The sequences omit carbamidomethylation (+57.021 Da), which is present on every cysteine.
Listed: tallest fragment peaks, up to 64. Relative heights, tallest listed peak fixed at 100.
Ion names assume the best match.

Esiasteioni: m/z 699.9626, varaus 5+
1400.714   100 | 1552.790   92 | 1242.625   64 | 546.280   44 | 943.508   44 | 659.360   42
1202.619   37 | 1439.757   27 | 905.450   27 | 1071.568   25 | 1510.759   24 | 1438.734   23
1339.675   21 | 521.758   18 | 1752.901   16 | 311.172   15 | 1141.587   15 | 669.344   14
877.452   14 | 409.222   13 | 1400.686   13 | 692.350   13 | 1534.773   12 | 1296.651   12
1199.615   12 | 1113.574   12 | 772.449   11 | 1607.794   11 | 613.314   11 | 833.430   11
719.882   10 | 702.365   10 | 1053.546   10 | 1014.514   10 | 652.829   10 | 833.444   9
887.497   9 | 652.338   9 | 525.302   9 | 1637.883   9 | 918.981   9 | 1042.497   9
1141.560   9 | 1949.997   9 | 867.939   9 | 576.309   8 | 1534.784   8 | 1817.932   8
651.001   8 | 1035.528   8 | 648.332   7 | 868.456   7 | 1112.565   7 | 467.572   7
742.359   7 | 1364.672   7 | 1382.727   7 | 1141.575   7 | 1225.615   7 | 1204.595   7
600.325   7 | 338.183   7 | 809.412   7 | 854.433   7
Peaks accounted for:
mz,ion
311.172,int PVN
338.183,y2
409.222,y3
467.572,y12+++
521.758,b9++
546.280,y4
613.314,b11-NH3++
652.338,y11++
659.360,y5
692.350,y12-NH3++
719.882,b13++
772.449,y6
833.444,b15++
867.939,b16-H2O++
868.456,b16-NH3++
877.452,a8
905.450,b8
918.981,b17-NH3++
943.508,y8
1014.514,a9
1042.497,b9
1053.546,b29+++
1071.568,y9
1113.574,a10
1141.575,b10
1202.619,y10
1204.595,b22-NH3++
1225.615,b11-NH3
1242.625,b11
1296.651,b24-H2O++
1339.675,b12
1382.727,y12-H2O
1400.714,y12
1438.734,b13
1510.759,y13-H2O
1534.773,b14-H2O
1552.790,b14
1752.901,b16
1949.997,b18-H2O
Call: TGTNDRFIHVTPVNLSTNQPTMQGNIIHAYR
Confidence: 99%
PTMs: none; Mass error: +8.3 ppm; Share of listed intensity explained: 77%; Protein match: T9SS C-terminal target domain-containing protein (D1632_03715, A0A3M7LG42); Species: Chryseobacterium nematophagum; Neutral mass: 3494.777 Da

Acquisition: The sample was taken from Chryseobacterium nematophagum. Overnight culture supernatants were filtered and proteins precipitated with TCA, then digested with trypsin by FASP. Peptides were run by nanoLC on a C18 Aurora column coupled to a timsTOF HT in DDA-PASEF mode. The sample: material: culture supernatant (secreted proteins); genotype: wild type; time: overnight culture; extract: TCA precipitation. Cleavage enzyme: trypsin. Mass spectrometer: timsTOF HT.